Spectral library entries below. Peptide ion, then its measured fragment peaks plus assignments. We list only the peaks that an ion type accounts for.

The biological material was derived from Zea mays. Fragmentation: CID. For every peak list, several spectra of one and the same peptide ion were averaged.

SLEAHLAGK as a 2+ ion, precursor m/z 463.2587
201.1193:32 (b(2))|204.1304:29 (y(2))|209.0996:29 (AH internal)|223.1509:26 (HL-28 internal)|243.1288:17 (LE internal)
251.1449:43 (HL internal)|263.1546:15 (y(5)(2+))|275.1657:90 (y(3))|298.6730:16 (y(6)(2+))|320.1290:83 (EAH-18 internal)
330.1592:57 (b(3))|338.1394:278 (EAH internal)|354.1885:42 (y(7)-18(2+))|363.1941:39 (y(7)(2+))|379.2019:19 (HLAG internal)
388.2482:185 (y(4))|393.2173:54 (AHLA internal)|401.1961:19 (b(4))|419.7353:74 (y(8)(2+))|454.2445:20 (precursor-18(2+))
510.2582:96 (a(5))|520.2428:20 (b(5)-18)|525.3053:280 (y(5))|538.2526:110 (b(5))|596.3416:440 (y(6))
623.3410:43 (a(6))|633.3256:17 (b(6)-18)|651.3358:86 (b(6))|694.3759:17 (a(7))|707.3728:205 (y(7)-18)
722.3719:62 (b(7))|725.3831:999 (y(7))|779.3926:37 (b(8))|838.4652:72 (y(8))
Conf.: near certain

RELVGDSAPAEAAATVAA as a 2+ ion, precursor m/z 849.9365
298.1347:67 (PAE internal)|361.2005:67 (y(4))|498.2960:100 (b(4))|563.2715:203 (b(11)(2+))|598.7908:634 (b(12)(2+))
625.3024:104 (b(13)-18(2+))|634.3077:763 (b(13)(2+))|669.8248:570 (b(14)(2+))|720.3493:579 (b(15)(2+))|757.3756:97 (b(7))
760.8771:999 (b(16)-18(2+))|769.8809:100 (b(16)(2+))|770.3855:105 (b(16)(2+) iso1)|796.3961:115 (b(17)-18(2+))|805.3995:155 (b(17)(2+))
805.9026:180 (b(17)(2+) iso1)|828.4100:617 (b(8))|840.9181:122 (precursor-18(2+))|871.4392:123 (y(10))|996.4984:126 (b(10))
1125.5389:143 (b(11))|1196.5787:126 (b(12))|1267.6104:90 (b(13))|1338.6469:107 (b(14))|1421.6827:53 (b(15)-18)
1439.6913:51 (b(15))
Conf.: near certain

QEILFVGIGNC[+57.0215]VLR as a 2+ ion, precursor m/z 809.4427
258.1052:90 (b(2))|353.1756:85 (b(3)-18)|354.1621:90 (b(3)-17)|371.1854:304 (b(3))|456.2779:43 (a(4))
466.2573:103 (b(4)-18)|467.2430:252 (b(4)-17)|484.2700:190 (b(4))|603.3419:114 (a(5))|613.3267:64 (b(5)-18)
614.3098:211 (b(5)-17)|631.3358:232 (b(5))|661.3344:100 (y(5))|702.4100:69 (a(6))|712.3895:71 (b(6)-18)
713.3775:105 (b(6)-17)|718.3575:454 (y(6))|730.4038:243 (b(6))|769.4181:38 (b(7)-18)|770.4004:113 (b(7)-17)
787.4218:106 (b(7))|800.4291:420 (precursor-18(2+))|800.9280:466 (precursor-18(2+) iso1)|831.4376:193 (y(7))|871.4340:50 (y(8)-17)
888.4606:999 (y(8))|900.5072:68 (b(8))|987.5272:573 (y(9))|1134.5940:307 (y(10))|1247.6788:151 (y(11))
Conf.: near certain

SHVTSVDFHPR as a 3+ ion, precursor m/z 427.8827
225.0941:316 (b(2))|255.1358:57 (y(2)-17)|270.1367:53 (y(4)-17(2+))|272.1682:339 (y(2))|278.6483:128 (y(4)(2+))
302.1312:74 (SVD internal)|324.1603:297 (b(3))|398.8661:121 (y(10)(3+))|409.2214:362 (y(3))|425.2041:249 (b(4))
479.7341:134 (y(8)(2+))|494.2232:130 (b(5)-18)|499.2231:59 (VDFH internal)|512.2465:141 (b(5))|529.2524:132 (y(9)(2+))
556.2899:851 (y(4))|653.2985:93 (y(5)-18)|654.2830:107 (y(5)-17)|671.3158:999 (y(5))|726.3259:197 (b(7))
770.3729:229 (y(6))|839.4143:36 (y(7)-18)|840.3969:84 (y(7)-17)|857.4156:417 (y(7))|958.4500:193 (y(8))
Conf.: near certain

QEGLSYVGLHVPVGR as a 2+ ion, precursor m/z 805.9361
411.1829:55 (b(4)-17)|428.2539:283 (y(4))|498.2113:61 (b(5)-17)|527.3213:79 (y(5))|664.3783:110 (y(6))
677.3732:42 (y(13)(2+))|677.8738:45 (y(13)(2+) iso1)|760.3455:46 (b(7)-17)|777.4642:46 (y(7))|796.9138:188 (precursor-18(2+))
797.4125:999 (precursor-17(2+))|817.3645:47 (b(8)-17)|834.4825:256 (y(8))|933.5546:102 (y(9))|1067.4988:43 (b(10)-17)
1068.5157:40 (b(10)-17 iso1)|1096.6112:50 (y(10))|1166.5692:85 (b(11)-17)|1183.6429:75 (y(11))
Conf.: near certain

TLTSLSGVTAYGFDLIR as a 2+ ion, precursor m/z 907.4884
187.1409:55 (a(2))|215.1351:91 (b(2))|298.1707:57 (b(3)-18)|316.1808:134 (b(3))|385.2016:323 (b(4)-18)
389.1967:61 (TSLS internal)|401.2802:92 (y(3))|403.2114:165 (b(4))|488.2997:186 (a(5))|498.2843:395 (b(5)-18)
516.2981:286 (b(5))|575.3307:56 (a(6))|585.3155:199 (b(6)-18)|603.3259:221 (b(6))|642.3367:192 (b(7)-18)
660.3462:169 (b(7))|663.3727:117 (y(5))|706.3735:64 (y(13)(2+))|720.3936:603 (y(6))|731.4193:129 (a(8))
741.4033:304 (b(8)-18)|759.4137:285 (b(8))|791.4056:57 (y(15)-18(2+))|800.4105:164 (y(15)(2+))|842.4494:126 (b(9)-18)
860.4603:136 (b(9))|883.4550:588 (y(7))|898.4704:212 (precursor-18(2+))|913.4868:134 (b(10)-18)|931.4965:94 (b(10))
954.4912:492 (y(8))|1055.5383:999 (y(9))|1076.5475:51 (b(11)-18)|1094.5591:68 (b(11))|1154.6062:194 (y(10))
1211.6267:459 (y(11))|1411.7421:83 (y(13))|1498.7715:58 (y(14))
Conf.: near certain